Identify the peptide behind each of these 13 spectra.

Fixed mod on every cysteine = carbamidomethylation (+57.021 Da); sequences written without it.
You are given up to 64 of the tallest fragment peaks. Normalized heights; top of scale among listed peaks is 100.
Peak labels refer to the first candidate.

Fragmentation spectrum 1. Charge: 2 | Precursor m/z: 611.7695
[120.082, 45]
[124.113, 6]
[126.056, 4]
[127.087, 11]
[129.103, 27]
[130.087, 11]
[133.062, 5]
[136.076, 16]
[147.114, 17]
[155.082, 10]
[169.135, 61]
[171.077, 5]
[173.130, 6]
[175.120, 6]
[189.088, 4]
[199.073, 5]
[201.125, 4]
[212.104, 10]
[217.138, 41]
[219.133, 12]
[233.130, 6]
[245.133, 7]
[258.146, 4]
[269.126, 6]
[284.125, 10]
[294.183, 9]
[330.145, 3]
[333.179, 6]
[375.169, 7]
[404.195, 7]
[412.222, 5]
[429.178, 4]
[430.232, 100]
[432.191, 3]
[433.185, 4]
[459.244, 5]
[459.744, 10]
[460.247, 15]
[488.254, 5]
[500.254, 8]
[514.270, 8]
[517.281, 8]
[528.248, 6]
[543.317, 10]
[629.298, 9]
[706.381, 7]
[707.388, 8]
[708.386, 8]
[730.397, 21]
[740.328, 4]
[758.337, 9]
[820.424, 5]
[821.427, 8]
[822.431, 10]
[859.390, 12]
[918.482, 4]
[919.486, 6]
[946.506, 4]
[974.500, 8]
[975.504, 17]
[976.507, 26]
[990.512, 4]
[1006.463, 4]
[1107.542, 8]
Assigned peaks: Imm-F (120.082); y1-H2O+ (129.103); y1-NH3+ (130.087); Imm-Y (136.076); y1+ (147.114); a2+ (189.088); b2-H2O+ (199.073); y2+ (294.183); y4+ (514.270); y5+ (629.298); y6-H2O+ (740.328); y6+ (758.337); y7+ (859.390); y8+ (1006.463)
Match: ESFTEDGYFK
Certainty: 0.99
PTMs: none
Theoretical neutral mass: 1221.5190 Da
Matched intensity: 24%
Residues the ladder does not order: E1-S2, G7-Y8

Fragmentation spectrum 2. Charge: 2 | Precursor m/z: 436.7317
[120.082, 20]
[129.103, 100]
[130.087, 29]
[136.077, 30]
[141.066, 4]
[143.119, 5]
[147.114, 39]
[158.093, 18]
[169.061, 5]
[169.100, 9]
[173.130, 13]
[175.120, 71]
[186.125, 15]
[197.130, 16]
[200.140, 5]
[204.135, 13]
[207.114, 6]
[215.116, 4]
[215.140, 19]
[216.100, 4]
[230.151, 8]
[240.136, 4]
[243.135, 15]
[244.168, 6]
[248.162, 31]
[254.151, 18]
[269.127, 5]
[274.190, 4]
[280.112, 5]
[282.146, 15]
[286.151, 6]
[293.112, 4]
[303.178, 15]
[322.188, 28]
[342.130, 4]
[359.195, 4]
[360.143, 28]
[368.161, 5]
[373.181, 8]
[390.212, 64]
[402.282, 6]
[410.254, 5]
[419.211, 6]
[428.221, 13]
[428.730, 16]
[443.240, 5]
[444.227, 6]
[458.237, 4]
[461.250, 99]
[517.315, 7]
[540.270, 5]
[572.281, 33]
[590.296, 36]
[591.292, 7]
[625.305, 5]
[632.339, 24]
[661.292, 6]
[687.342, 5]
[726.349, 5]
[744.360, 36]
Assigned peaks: Imm-F (120.082); y1-H2O+ (129.103); y1-NH3+ (130.087); Imm-Y (136.077); y1+ (147.114); b2-NH3+ (169.100); b2+ (186.125); y2-H2O+ (230.151); y2+ (248.162); y3-H2O+ (359.195); internal GFY (368.161); p-NH3++ (428.221); y4+ (540.270); b5+ (625.305); y5+ (687.342); b6+ (726.349); y6+ (744.360)
Match: KGFYETK
Certainty: 0.99
PTMs: none
Theoretical neutral mass: 871.4440 Da
Matched intensity: 35%
Residues the ladder does not order: Y4-E5

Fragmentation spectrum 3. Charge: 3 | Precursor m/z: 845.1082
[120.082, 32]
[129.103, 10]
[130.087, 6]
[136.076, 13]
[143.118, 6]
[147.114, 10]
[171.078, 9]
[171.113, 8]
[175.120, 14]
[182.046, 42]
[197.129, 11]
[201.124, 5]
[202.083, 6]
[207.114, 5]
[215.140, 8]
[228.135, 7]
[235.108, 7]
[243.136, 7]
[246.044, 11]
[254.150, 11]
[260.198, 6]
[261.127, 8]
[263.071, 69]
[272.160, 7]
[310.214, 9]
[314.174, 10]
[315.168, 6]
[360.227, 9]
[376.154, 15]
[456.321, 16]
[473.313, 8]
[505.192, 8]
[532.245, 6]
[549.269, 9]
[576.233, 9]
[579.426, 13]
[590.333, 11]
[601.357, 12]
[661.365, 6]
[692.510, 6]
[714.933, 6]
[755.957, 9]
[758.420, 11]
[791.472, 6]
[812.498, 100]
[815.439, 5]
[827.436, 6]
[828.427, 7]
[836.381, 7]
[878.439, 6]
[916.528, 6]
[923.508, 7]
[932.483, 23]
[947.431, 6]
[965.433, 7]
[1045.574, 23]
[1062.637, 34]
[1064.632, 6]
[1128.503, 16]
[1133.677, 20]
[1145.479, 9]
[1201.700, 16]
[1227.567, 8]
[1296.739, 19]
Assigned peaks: Imm-F (120.082); y1-H2O+ (129.103); y1-NH3+ (130.087); Imm-Y (136.076); y1+ (147.114); internal AIS-H2O (254.150); b2+ (263.071); internal AIS (272.160); internal IEA (314.174); internal SNL (315.168); y3+ (360.227); b3+ (376.154); y4+ (473.313); b4+ (505.192); b5+ (576.233); internal PEHLI (590.333); y9+ (1062.637); y10+ (1133.677); y11+ (1296.739)
Match: DM[+15.9949]IEAISFSNLYAPEHLIINVK
Certainty: 0.90
PTMs: oxidation on M2
Theoretical neutral mass: 2532.2934 Da
Matched intensity: 37%
Residues the ladder does not order: D1-M2, I6-L11, P14-I18, N20-V21

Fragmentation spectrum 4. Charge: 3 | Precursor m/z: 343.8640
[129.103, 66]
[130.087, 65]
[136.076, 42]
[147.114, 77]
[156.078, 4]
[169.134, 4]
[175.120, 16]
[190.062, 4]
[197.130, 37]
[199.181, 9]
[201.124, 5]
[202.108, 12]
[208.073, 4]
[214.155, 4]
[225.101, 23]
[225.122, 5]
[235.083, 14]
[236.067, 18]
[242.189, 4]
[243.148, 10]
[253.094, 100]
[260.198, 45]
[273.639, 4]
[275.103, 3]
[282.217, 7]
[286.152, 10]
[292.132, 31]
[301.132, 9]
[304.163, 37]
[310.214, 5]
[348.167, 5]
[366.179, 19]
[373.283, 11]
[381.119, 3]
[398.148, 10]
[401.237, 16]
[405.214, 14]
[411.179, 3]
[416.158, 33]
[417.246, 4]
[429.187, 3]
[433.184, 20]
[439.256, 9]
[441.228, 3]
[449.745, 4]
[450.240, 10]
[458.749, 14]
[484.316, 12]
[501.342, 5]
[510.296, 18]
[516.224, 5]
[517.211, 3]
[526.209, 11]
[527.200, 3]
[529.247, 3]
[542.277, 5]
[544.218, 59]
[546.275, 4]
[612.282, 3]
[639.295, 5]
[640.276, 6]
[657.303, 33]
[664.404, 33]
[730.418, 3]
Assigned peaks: y1-H2O+ (129.103); y1-NH3+ (130.087); Imm-Y (136.076); y1+ (147.114); a2+ (201.124); y2-H2O+ (242.189); y2+ (260.198); b3-H2O+ (348.167); b3+ (366.179); y3+ (373.283); y6++ (401.237); internal YQI (405.214); internal DHY (416.158); internal HYQ (429.187); y7-H2O++ (449.745); y7-NH3++ (450.240); y7++ (458.749); y4-NH3+ (484.316); y4+ (501.342); b4+ (529.247); internal HYQI (542.277); internal DHYQ (544.218); b5-H2O+ (639.295); b5-NH3+ (640.276); b5+ (657.303); y5+ (664.404)
Match: LDHYQILK
Certainty: 0.99
PTMs: none
Theoretical neutral mass: 1028.5655 Da
Matched intensity: 56%
Residues the ladder does not order: none

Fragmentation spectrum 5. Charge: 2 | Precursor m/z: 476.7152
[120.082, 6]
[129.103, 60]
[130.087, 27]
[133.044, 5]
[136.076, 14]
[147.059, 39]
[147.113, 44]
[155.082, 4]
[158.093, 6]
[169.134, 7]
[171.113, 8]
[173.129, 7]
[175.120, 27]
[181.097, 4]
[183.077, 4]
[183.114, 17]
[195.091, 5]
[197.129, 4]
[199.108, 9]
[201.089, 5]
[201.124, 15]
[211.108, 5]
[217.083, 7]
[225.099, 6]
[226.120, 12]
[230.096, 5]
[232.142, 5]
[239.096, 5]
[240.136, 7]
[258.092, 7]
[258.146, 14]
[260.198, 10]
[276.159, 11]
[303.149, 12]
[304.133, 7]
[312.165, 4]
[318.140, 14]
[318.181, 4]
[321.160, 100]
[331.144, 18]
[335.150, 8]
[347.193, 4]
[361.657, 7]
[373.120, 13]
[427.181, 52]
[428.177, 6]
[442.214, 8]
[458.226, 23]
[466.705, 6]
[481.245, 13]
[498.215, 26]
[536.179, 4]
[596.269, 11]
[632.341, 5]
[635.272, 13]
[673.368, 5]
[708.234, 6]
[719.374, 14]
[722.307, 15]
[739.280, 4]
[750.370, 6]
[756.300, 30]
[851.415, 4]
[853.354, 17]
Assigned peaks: y1-H2O+ (129.103); y1-NH3+ (130.087); Imm-C(cam) (133.044); Imm-Y (136.076); y1+ (147.113); a2+ (169.134); b2+ (197.129); y3+ (318.181); internal PCD (373.120); y7++ (427.181); y4+ (481.245); internal PCDY (536.179); y5+ (596.269); y6-NH3+ (739.280); y6+ (756.300); y7+ (853.354)
Match: VPCDYGNK
Certainty: 0.99
PTMs: only the fixed ones
Theoretical neutral mass: 951.4120 Da
Matched intensity: 36%
Residues the ladder does not order: G6-N7

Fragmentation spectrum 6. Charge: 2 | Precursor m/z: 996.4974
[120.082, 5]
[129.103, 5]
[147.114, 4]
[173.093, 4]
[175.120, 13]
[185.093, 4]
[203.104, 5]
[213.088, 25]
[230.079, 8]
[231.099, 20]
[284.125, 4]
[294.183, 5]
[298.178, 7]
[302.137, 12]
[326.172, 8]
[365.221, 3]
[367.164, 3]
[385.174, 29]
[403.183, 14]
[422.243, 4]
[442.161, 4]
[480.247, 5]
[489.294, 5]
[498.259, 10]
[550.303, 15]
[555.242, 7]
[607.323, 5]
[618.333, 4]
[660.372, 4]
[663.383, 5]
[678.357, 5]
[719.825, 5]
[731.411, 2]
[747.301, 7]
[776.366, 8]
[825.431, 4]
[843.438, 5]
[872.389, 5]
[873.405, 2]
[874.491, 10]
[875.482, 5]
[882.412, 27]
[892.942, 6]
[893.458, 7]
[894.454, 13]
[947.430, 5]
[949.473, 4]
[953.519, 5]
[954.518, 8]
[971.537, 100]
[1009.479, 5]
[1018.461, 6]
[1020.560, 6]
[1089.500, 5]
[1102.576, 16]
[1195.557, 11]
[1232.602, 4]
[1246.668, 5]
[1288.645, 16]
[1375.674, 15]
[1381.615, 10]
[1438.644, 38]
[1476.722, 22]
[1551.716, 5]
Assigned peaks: Imm-F (120.082); y1-H2O+ (129.103); y1+ (147.114); internal AT (173.093); a2+ (203.104); b2-H2O+ (213.088); b2+ (231.099); b3-H2O+ (284.125); y2+ (294.183); b3+ (302.137); y3+ (365.221); b4-H2O+ (385.174); b4+ (403.183); internal PPNL (422.243); b5-H2O+ (498.259); y5+ (550.303); internal PPNLGQ (607.323); y6+ (663.383); y8+ (874.491); y9-NH3+ (954.518); y9+ (971.537); y10+ (1102.576); y12+ (1288.645); y13+ (1375.674); y14+ (1476.722)
Match: TEATITSGEMPPNLGQAFK
Certainty: 0.99
PTMs: none
Theoretical neutral mass: 1990.9670 Da
Matched intensity: 56%
Residues the ladder does not order: T1-E2, G8-E9, P12-N13, G15-Q16

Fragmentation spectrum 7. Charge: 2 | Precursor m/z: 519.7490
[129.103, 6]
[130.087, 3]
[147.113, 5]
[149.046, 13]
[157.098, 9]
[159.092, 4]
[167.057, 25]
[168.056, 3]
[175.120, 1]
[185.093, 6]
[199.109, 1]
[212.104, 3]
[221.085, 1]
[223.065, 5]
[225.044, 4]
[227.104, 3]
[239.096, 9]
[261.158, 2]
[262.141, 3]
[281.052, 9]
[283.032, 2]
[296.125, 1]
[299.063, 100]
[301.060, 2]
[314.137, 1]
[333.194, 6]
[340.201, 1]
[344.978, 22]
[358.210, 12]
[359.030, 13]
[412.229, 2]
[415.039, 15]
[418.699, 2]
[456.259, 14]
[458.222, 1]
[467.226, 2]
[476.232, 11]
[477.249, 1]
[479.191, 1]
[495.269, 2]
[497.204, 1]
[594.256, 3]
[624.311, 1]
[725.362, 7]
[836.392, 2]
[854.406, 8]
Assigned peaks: y1-H2O+ (129.103); y1-NH3+ (130.087); y1+ (147.113); a2+ (157.098); b2+ (185.093); y2+ (261.158); b3-H2O+ (296.125); b3+ (314.137); y3-H2O+ (340.201); y3+ (358.210); y7-H2O++ (418.699); y8-H2O++ (467.226); y8++ (476.232); y4+ (495.269); internal ETEH (497.204); internal PETEH (594.256); y5+ (624.311); y6+ (725.362); y7-H2O+ (836.392); y7+ (854.406)
Match: SPETEHPNK
Certainty: 0.99
PTMs: none
Theoretical neutral mass: 1037.4778 Da
Matched intensity: 25%
Species: Arabidopsis thaliana
Residues the ladder does not order: none

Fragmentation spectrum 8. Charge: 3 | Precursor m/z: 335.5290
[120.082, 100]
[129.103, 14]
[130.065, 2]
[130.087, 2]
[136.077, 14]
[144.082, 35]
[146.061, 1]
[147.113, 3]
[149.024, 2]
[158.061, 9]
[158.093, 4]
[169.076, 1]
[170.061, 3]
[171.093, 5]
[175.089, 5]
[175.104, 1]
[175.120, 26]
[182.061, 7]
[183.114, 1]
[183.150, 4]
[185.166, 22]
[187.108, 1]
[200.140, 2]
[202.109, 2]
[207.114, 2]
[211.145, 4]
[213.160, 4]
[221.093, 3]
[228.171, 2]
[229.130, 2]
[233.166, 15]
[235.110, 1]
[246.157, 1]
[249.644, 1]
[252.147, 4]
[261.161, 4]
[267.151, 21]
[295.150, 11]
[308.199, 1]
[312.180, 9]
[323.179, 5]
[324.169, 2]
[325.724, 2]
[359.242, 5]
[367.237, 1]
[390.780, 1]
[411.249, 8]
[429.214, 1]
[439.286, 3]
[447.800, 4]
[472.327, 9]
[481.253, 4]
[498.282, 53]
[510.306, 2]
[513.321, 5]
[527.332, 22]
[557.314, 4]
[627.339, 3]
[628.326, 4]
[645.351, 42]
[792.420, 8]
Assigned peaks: Imm-F (120.082); y1-NH3+ (158.093); y1+ (175.120); a2+ (185.166); internal SV (187.108); internal FS-CO (207.114); b2+ (213.160); internal LF-CO (233.166); internal FS (235.110); y4++ (249.644); internal LF (261.161); y2-NH3+ (295.150); y2+ (312.180); y5++ (323.179); internal SVH (324.169); y3+ (411.249); y4-NH3+ (481.253); y4+ (498.282); y5-H2O+ (627.339); y5-NH3+ (628.326); y5+ (645.351); y6+ (792.420)
Match: VLFFSVHR
Certainty: 0.99
PTMs: none
Theoretical neutral mass: 1003.5603 Da
Matched intensity: 61%
Residues the ladder does not order: V1-L2

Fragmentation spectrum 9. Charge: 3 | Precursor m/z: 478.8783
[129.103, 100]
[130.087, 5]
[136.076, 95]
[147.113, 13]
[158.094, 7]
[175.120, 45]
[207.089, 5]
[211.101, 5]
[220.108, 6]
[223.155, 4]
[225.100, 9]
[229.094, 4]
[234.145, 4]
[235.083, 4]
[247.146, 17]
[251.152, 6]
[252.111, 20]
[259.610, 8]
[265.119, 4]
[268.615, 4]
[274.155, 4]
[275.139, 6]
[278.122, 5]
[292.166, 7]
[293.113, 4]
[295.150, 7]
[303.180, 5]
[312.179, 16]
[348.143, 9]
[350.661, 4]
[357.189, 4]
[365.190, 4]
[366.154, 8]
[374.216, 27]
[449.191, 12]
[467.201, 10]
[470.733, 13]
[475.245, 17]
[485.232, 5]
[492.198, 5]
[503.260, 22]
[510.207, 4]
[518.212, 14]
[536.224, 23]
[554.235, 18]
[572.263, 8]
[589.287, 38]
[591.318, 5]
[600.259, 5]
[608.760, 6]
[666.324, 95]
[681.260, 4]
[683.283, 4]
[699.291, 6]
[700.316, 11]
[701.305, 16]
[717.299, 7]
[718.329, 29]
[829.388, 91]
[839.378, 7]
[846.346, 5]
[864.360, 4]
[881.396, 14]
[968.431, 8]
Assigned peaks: Imm-Y (136.076); y1-NH3+ (158.094); y1+ (175.120); b4-H2O++ (225.100); internal NN (229.094); b2-NH3+ (235.083); b2+ (252.111); internal YE-CO (265.119); b5-H2O++ (268.615); internal YE (293.113); y4++ (295.150); y2+ (312.179); b3-H2O+ (348.143); y5-H2O++ (350.661); b3+ (366.154); b4-H2O+ (449.191); b4+ (467.201); y3+ (475.245); b5-H2O+ (536.224); b5+ (554.235); y4-NH3+ (572.263); y4+ (589.287); b6-H2O+ (699.291); y5-H2O+ (700.316); y5-NH3+ (701.305); b6+ (717.299); y5+ (718.329); b7+ (846.346); y6-NH3+ (864.360); y6+ (881.396); y7+ (968.431)
Match: HNNTSYENYHR
Certainty: 0.99
PTMs: none
Theoretical neutral mass: 1433.6072 Da
Matched intensity: 48%
Residues the ladder does not order: H1-N2

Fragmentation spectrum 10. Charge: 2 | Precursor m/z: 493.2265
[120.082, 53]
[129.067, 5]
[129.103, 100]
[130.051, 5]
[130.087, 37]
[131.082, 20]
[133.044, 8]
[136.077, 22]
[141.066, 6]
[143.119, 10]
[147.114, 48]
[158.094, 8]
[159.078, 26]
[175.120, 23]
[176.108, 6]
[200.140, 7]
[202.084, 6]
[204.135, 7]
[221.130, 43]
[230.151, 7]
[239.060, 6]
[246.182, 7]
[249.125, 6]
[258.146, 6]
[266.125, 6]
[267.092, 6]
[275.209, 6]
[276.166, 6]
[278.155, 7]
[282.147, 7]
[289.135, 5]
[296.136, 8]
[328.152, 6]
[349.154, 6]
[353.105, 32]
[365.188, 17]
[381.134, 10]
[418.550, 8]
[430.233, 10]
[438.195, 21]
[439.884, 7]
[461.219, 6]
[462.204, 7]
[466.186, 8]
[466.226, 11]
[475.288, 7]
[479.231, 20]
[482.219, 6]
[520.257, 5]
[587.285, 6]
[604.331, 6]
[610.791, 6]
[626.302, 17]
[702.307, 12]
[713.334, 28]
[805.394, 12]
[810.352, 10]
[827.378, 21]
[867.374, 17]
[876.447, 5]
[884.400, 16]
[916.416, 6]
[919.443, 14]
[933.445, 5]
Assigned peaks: Imm-F (120.082); y1-H2O+ (129.103); y1-NH3+ (130.087); a2+ (131.082); b2-H2O+ (141.066); y1+ (147.114); b2+ (159.078); internal NS (202.084); y2+ (278.155); internal NSF (349.154); y3+ (365.188); y4-H2O+ (461.219); y4-NH3+ (462.204); y4+ (479.231); y5+ (626.302); y6+ (713.334); y7-NH3+ (810.352); y7+ (827.378); y8-NH3+ (867.374); y8+ (884.400)
Match: TGNSFNSMK
Certainty: 0.99
PTMs: none
Theoretical neutral mass: 984.4335 Da
Matched intensity: 53%
Residues the ladder does not order: none

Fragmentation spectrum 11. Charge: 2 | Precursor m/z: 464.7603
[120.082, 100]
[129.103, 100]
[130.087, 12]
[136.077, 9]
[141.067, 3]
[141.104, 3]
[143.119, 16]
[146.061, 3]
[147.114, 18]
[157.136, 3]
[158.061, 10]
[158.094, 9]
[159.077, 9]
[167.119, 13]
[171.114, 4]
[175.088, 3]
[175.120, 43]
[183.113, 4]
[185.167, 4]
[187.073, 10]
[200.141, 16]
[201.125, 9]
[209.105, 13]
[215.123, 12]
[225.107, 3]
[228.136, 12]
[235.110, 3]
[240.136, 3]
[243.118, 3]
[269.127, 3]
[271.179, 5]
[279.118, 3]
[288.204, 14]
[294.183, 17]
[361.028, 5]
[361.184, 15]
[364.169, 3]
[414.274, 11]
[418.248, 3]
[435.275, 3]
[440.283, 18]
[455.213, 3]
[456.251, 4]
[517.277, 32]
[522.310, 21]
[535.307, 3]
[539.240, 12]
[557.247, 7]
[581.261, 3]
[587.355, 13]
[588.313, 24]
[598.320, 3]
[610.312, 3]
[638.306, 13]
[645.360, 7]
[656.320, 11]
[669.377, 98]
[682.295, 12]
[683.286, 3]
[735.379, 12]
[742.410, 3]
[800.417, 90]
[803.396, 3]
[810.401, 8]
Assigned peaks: Imm-F (120.082); y1-NH3+ (158.094); y1+ (175.120); internal FS (235.110); b2-NH3+ (243.118); y2-NH3+ (271.179); internal MF (279.118); y2+ (288.204); y3-NH3+ (418.248); y3+ (435.275); p-NH3++ (456.251); y4+ (522.310); y5+ (669.377); y6+ (800.417)
Match: KMFSFLR
Certainty: 0.99
PTMs: none
Theoretical neutral mass: 927.5000 Da
Matched intensity: 42%
Species: Arabidopsis thaliana
Residues the ladder does not order: none

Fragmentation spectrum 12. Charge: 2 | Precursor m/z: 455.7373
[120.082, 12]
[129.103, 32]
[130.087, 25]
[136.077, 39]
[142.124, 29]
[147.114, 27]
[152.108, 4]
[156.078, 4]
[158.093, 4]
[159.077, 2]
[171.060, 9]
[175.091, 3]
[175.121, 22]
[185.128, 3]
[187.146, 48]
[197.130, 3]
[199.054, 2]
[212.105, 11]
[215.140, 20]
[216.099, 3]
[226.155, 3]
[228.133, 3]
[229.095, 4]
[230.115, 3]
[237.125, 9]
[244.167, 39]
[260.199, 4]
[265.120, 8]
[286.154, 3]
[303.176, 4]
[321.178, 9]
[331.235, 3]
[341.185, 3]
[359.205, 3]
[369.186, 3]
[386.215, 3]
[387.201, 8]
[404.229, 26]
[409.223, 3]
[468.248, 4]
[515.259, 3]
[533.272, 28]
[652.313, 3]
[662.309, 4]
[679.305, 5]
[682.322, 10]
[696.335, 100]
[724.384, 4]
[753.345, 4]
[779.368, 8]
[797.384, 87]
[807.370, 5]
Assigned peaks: Imm-Y (136.077); y1-NH3+ (158.093); y1+ (175.121); a2+ (187.146); b2-H2O+ (197.130); internal TQ-H2O (212.105); b2+ (215.140); internal TQ (230.115); internal TY-CO (237.125); internal TY (265.120); y2-NH3+ (286.154); y2+ (303.176); y3-H2O+ (386.215); y3-NH3+ (387.201); y3+ (404.229); y4-H2O+ (515.259); y4+ (533.272); y5-NH3+ (679.305); y5+ (696.335); y6-H2O+ (779.368); y6+ (797.384)
Match: ITYETQR
Certainty: 0.99
PTMs: none
Theoretical neutral mass: 909.4556 Da
Matched intensity: 63%
Residues the ladder does not order: none

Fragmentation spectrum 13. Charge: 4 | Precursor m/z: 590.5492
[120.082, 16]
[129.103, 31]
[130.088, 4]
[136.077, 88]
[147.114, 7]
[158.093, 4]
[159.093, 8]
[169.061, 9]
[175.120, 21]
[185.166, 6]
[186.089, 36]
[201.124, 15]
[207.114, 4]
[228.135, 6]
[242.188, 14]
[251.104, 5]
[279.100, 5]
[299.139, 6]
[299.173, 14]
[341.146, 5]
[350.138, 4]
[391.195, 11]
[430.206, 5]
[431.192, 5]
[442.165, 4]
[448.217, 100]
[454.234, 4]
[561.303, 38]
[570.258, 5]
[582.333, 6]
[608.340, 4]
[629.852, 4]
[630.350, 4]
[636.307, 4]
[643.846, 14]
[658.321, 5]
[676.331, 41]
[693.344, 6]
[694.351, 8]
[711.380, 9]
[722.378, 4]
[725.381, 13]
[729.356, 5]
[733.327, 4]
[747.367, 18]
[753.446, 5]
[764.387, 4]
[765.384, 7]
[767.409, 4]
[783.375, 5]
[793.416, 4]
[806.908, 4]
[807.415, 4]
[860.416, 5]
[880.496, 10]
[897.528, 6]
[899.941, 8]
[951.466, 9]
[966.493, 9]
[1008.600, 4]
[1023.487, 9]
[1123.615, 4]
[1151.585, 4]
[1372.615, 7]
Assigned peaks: Imm-Y (136.077); a2+ (158.093); b2-NH3+ (169.061); y1+ (175.120); b2+ (186.089); internal LK (242.188); internal DY-CO (251.104); internal DY (279.100); b3+ (299.173); internal PDQ (341.146); internal YAD (350.138); y3+ (391.195); y4-H2O+ (430.206); y4-NH3+ (431.192); internal DYY (442.165); y4+ (448.217); internal PDQL (454.234); y5+ (561.303); internal KDYY (570.258); b11++ (643.846); y6-H2O+ (658.321); y6+ (676.331); b12++ (725.381); y7-H2O+ (729.356); y7+ (747.367); b7+ (767.409); b13++ (806.908); b13++ iso1 (807.415); b8+ (880.496); b15++ (899.941); b9+ (1008.600); b10+ (1123.615); y19++ (1151.585)
Match: GQLKPDQLKDYYYADLGSER
Certainty: 0.99
PTMs: none
Theoretical neutral mass: 2358.1492 Da
Matched intensity: 70%
Residues the ladder does not order: K4-Q7, S18-E19

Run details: Species of origin: Arabidopsis thaliana. Proteins were proteolysed with trypsin. The experiment used Q Exactive as its mass spectrometer.